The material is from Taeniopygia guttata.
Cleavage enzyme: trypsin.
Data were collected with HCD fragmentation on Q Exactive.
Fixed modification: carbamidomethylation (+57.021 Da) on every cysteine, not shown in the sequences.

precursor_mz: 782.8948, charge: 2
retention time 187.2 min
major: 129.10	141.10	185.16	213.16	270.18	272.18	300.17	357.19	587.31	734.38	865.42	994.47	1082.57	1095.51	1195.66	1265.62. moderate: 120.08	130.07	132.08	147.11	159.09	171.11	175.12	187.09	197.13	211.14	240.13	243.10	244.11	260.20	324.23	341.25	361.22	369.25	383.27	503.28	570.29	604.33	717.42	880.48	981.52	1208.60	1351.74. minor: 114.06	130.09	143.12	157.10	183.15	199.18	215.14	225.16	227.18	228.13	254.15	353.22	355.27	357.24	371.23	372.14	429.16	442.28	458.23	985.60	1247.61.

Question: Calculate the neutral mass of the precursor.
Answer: 1563.775 Da, found by subtracting 1.00728 from the m/z and multiplying the difference by 2.

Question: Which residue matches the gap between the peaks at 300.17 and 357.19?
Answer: The spacing of 57.02 matches glycine (G), whose residue mass is 57.02.

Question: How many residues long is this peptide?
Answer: The peptide is 13 residues long.

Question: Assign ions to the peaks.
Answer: 175.12 is y(1), 361.22 is y(3), 587.31 is y(5), 734.38 is y(6), 865.42 is y(7), 994.47 is y(8), 1095.51 is y(9), 1208.60 is y(10), 1265.62 is y(11), 300.17 is b(2), 357.19 is b(3), 570.29 is y(5)-NH3, 1247.61 is y(11)-H2O, 272.18 is a(2), 120.08 is F immonium, 159.09 is W immonium

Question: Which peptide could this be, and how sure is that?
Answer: LWGLTEMFPESVR [99%]
Probable second peptide in the scan: VLGVLTTYLTNELK (2+), giving 147.11 is y(1), 213.16 is b(2), 260.20 is y(2), 270.18 is b(3), 369.25 is b(4), 503.28 is y(4), 604.33 is y(5), 880.48 is y(7), 981.52 is y(8), 1082.57 is y(9), 1195.66 is y(10), 1351.74 is y(12)